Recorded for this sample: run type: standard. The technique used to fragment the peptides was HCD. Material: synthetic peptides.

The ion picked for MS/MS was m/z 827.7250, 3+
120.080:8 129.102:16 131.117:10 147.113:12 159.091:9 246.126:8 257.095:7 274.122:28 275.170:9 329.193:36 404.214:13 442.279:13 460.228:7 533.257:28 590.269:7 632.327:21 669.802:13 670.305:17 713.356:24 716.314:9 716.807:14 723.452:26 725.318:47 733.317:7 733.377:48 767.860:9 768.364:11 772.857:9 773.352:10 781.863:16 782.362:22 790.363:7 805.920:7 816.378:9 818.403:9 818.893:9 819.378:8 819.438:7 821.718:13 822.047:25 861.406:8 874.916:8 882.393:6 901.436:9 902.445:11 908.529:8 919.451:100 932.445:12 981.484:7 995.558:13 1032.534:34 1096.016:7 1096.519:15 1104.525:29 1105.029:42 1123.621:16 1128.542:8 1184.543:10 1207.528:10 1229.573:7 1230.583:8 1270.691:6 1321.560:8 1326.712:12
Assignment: LC(+57.02)DDTKPETFNQLWTVEEQK
Certainty: 0.99
Calculated mass: 2480.1530 Da; Error: +0.1 ppm; Matched intensity: 64%; Neutral mass: 2480.153 Da
Assigned peaks: 120.08 (F immonium), 129.10 (y_1-H2O), 147.11 (y_1), 159.09 (W immonium), 246.13 (a_2), 274.12 (b_2), 275.17 (y_2), 404.21 (y_3), 460.23 (y_7^2), 533.26 (y_4), 632.33 (y_5), 716.31 (b_12-H2O^2), 716.81 (b_12-NH3^2), 725.32 (b_12^2), 733.32 (b_6), 733.38 (y_6), 772.86 (b_13-H2O^2), 773.35 (b_13-NH3^2), 781.86 (b_13^2), 782.36 (b_13^2 M+1), 821.72 (precursor-H2O^3), 822.05 (precursor-NH3^3), 901.44 (y_7-H2O), 919.45 (y_7), 1032.53 (y_8), 1096.02 (y_18-NH3^2), 1096.52 (y_18-NH3^2 M+1), 1104.53 (y_18^2), 1105.03 (y_18^2 M+1), 1184.54 (y_19^2), 1207.53 (b_10), 1321.56 (b_11)